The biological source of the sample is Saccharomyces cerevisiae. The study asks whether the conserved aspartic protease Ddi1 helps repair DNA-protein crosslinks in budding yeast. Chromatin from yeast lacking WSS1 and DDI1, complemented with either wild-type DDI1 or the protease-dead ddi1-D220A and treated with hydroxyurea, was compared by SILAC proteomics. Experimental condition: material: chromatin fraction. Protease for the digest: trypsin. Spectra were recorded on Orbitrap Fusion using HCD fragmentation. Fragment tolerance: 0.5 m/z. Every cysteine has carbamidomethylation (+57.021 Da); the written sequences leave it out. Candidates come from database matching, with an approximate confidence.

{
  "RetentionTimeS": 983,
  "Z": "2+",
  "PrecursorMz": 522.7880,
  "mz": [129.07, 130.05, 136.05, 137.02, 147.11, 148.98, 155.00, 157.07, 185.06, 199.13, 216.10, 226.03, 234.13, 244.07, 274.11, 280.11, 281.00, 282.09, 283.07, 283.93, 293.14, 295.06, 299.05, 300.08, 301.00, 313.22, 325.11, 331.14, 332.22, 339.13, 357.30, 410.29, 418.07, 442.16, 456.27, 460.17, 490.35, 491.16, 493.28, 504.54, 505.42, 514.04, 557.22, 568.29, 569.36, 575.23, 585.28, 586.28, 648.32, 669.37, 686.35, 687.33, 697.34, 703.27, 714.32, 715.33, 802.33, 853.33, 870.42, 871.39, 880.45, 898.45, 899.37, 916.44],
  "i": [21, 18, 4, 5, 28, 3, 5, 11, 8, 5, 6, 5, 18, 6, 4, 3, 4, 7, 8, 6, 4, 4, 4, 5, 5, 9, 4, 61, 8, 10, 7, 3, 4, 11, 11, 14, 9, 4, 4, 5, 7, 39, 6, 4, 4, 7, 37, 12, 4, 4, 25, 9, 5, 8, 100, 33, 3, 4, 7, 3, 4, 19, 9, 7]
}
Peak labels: y_1+ = 147.11 | y_2+ = 234.13 | y_3+ = 331.14 | y_4+ = 460.17 | b_3+ = 357.30 | b_4+ = 456.27 | b_5+ = 585.28 | b_6+ = 714.32 | b_8+ = 898.45 | y_2-H2O+ = 216.10 | y_3-H2O+ = 313.22 | y_4-H2O+ = 442.16 | b_3-H2O+ = 339.13 | b_5-NH3+ = 568.29 | b_6-NH3+ = 697.34 | b_8-H2O+ = 880.45 | a_6+ = 686.35 | a_1+ or y_1-H2O+ = 129.07 | parent-H2O++ = 514.04 | b_5+ M+1 = 586.28 | b_6+ M+1 = 715.33 | b_8+ M+1 = 899.37
Interpretation: RISVEEPSK - 0.99
Modifications: none
Elemental formula: C44H77N13O16
Error: +0.3 ppm
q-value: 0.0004
Species: Saccharomyces cerevisiae
Observed mass: 1043.561 Da
Order not shown by the fragments: R1-S3